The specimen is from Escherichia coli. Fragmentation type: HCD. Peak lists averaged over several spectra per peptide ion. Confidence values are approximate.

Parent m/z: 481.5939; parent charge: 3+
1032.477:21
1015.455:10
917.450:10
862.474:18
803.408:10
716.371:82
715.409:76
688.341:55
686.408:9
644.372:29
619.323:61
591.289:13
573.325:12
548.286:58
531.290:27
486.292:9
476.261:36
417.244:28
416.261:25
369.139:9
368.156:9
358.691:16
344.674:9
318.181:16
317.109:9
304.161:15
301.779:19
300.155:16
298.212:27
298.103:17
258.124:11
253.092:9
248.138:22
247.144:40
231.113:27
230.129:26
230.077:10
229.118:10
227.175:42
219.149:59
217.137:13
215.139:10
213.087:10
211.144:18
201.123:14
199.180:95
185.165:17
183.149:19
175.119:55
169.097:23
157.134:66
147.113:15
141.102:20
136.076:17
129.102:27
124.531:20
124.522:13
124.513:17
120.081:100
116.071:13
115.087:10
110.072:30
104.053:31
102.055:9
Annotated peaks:
ion	m/z
a2	199.18
y6	716.37
y5	619.32
y4	548.29
y1	175.12
b2	227.18
imm. M	104.05
y3	417.24
b3	298.21
y9	1032.48
int(AID)	300.16
y6 2+	358.69
y2	304.16
y8	917.45
y7	803.41
y9-NH3	1015.46
imm. E	102.06
int(DNS)	317.11
Suggested sequence: IIAIDNSPAMIER
Estimated probability: 0.99
Bonds covered: 11 of 12; Protein: Carboxy-S-adenosyl-L-methionine synthase (cmoA, P76290); Protein positions: 85-97; Species: Escherichia coli; Order not shown by the fragments: none